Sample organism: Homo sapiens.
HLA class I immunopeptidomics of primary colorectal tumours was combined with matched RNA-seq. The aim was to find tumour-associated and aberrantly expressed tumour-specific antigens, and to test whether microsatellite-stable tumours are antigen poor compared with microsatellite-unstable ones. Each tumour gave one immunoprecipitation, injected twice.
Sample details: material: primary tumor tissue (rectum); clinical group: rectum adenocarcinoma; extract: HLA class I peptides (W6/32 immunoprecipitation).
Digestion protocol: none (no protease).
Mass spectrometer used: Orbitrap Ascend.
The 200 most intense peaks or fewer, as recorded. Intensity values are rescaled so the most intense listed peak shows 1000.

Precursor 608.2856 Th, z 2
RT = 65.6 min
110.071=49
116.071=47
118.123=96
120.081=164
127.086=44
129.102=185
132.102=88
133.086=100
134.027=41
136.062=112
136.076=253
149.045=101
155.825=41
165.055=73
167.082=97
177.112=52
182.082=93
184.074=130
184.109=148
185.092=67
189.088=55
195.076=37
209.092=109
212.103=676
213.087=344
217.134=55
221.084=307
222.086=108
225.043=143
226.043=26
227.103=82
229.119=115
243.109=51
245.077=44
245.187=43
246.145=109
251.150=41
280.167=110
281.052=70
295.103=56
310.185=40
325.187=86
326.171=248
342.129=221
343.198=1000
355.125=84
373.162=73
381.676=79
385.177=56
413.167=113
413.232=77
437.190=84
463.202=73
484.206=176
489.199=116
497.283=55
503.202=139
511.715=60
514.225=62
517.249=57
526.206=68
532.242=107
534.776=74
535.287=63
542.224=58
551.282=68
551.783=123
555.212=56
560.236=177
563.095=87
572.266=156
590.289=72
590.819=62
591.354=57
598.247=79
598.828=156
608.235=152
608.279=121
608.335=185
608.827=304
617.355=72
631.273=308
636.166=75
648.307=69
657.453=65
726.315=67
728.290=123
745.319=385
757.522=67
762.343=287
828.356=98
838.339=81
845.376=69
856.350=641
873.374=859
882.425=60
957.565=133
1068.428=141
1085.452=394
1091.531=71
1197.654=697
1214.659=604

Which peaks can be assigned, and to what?
132.102 (y1), 246.145 (y2), 343.198 (y3), 489.199 (b4), 560.236 (b5), 631.273 (b6), 745.319 (b7), 873.374 (b8), 229.119 (y2-NH3), 325.187 (y3-H2O), 326.171 (y3-NH3), 542.224 (b5-H2O), 728.290 (b7-NH3), 856.350 (b8-NH3), 217.134 (a2), 532.242 (a5), 845.376 (a8), 342.129 (internal-PED), 413.167 (internal-PEDA), 484.206 (internal-PEDAA), 598.247 (internal-PEDAAN), 120.081 (Imm-F)

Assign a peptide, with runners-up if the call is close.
{"FPEDAANQPNL": 0.99}